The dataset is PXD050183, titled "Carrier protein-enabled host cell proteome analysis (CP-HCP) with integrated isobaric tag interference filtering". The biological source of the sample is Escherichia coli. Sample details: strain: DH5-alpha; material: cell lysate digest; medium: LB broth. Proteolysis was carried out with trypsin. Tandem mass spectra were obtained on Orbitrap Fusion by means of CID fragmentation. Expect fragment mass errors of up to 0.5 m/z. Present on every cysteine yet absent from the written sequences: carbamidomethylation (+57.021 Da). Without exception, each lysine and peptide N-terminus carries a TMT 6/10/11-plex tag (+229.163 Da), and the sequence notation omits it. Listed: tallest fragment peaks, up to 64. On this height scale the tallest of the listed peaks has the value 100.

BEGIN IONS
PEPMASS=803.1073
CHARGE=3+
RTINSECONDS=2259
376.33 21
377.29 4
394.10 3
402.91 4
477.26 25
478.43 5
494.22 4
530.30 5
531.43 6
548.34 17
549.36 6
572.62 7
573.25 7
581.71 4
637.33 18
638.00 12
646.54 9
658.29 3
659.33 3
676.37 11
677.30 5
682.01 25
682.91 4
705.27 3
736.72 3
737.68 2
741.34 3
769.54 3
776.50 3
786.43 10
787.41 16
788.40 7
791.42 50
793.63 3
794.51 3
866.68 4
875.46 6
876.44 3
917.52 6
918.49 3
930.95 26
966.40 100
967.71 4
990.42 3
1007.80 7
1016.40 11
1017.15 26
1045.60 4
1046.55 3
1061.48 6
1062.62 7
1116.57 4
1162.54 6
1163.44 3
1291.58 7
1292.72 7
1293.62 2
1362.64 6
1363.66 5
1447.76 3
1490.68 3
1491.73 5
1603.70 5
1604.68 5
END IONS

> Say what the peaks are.
376.33: y1, 477.26: y2, 548.34: y3, 676.37: y4, 917.52: y6, 1045.60: y7, 1116.57: y8, 494.22: b2, 705.27: b4, 875.46: b6, 990.42: b7, 1061.48: b8, 1162.54: b9, 1291.58: b10, 646.54: b10++, 1362.64: b11, 682.01: b11++, 1490.68: b12, 930.95: b15++, 966.40: b16++, 1016.40: b17++, 530.30: y3-H2O, 658.29: y4-H2O, 637.33: b10-H2O++, 786.43: b5-H2O or y5-H2O, 787.41: b5-NH3 or y5-NH3, 377.29: y1 iso1, 478.43: y2 iso1, 549.36: y3 iso1, 677.30: y4 iso1, 876.44: b6 iso1, 918.49: y6 iso1, 1046.55: y7 iso1, 1163.44: b9 iso1, 1363.66: b11 iso1

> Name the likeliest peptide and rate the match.
#1 YTPNVADATEAQIQQATK - 0.99

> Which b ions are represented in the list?
b2, b4, b6, b7, b8, b9, b10, b11, b12, b15, b16 and b17.

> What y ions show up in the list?
y1, y2, y3, y4, y6, y7 and y8.

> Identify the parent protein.
Cytochrome bd-I ubiquinol oxidase subunit 1 (cydA, P0ABJ9), residues 360 to 377.

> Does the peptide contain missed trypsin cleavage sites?
No.